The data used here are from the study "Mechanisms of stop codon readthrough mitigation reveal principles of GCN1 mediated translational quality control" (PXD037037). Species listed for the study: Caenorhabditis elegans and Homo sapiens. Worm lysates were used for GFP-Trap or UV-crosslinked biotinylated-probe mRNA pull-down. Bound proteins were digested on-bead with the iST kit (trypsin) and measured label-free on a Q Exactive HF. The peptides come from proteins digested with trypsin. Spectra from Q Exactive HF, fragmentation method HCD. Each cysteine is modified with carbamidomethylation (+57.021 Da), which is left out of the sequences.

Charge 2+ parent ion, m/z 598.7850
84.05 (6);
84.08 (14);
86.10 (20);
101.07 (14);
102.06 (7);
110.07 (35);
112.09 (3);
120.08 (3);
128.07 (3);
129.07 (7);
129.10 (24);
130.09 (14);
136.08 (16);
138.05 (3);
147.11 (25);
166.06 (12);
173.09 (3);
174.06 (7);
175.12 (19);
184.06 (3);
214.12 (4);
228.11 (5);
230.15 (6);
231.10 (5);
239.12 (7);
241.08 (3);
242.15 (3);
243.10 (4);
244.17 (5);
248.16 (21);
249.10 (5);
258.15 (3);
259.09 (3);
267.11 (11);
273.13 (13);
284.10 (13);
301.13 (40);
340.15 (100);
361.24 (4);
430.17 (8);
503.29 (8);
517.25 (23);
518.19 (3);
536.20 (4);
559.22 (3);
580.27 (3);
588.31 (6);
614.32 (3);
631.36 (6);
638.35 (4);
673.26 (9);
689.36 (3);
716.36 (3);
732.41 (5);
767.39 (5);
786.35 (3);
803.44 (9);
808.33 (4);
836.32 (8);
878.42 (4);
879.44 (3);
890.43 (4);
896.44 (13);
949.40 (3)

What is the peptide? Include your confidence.
YHEEGGYITK, 0.99

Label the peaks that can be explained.
E-H2O immonium (84.05), K-NH3 immonium (84.08), L/I immonium (86.10), E immonium (102.06), H immonium (110.07), y1-H2O (129.10), y1-NH3 (130.09), Y immonium (136.08), y1 (147.11), y2-H2O (230.15), int EE-CO (231.10), int HE-CO (239.12), int EE-H2O (241.08), y2 (248.16), int HE-H2O (249.10), int EE (259.09), int HE (267.11), a2 (273.13), b2 (301.13), y3 (361.24), b3 (430.17), y9++ (517.25), b4 (559.22), y6 (638.35), b6 (673.26), y7 (767.39), a7 (808.33), b7 (836.32), y8-H2O (878.42), y8 (896.44)

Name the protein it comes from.
Protein F37C4.5 (CELE_ZK1055.7, O76449, Caenorhabditis elegans), residues 452 to 461.